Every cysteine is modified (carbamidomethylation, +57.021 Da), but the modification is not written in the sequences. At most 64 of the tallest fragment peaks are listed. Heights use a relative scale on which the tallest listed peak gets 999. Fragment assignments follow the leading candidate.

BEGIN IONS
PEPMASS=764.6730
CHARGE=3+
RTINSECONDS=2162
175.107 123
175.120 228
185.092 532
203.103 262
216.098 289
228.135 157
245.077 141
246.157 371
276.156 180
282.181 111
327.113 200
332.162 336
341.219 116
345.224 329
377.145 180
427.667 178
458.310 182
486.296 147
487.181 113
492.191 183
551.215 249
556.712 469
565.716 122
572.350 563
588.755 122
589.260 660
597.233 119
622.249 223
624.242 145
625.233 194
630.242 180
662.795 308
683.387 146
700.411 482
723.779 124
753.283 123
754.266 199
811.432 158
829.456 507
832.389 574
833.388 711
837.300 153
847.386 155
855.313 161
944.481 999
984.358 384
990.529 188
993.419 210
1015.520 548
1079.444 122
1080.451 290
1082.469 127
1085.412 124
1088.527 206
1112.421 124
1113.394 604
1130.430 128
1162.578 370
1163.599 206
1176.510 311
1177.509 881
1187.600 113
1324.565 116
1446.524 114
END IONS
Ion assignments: 175.120 (y1), 216.098 (b2), 228.135 (NL internal), 245.077 (DE internal), 246.157 (y2), 345.224 (y3), 377.145 (b7-H2O^2+), 427.667 (b8-H2O^2+), 458.310 (y4), 487.181 (b5-H2O), 492.191 (b9-H2O^2+), 556.712 (b10-H2O^2+), 565.716 (b10^2+), 572.350 (y5), 624.242 (b6-H2O), 630.242 (b11-H2O^2+), 683.387 (y6-NH3), 700.411 (y6), 753.283 (b7-H2O), 754.266 (b7-NH3), 829.456 (y7), 855.313 (b8-NH3), 944.481 (y8), 984.358 (b9-NH3), 1015.520 (y9), 1082.469 (y19^2+), 1112.421 (b10-H2O), 1113.394 (b10-NH3), 1130.430 (b10), 1162.578 (y10), 1446.524 (b13-NH3)
Plausible peptides:
1. QSSDSHETEEFADEQNLVAR | very high
PTMs: none
Formula: C93H142N28O40
Explained intensity: 51%
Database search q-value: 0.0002
Residues the ladder does not order: S3-E10

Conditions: The protein sample was treated with trypsin for digestion. Fragmented by HCD.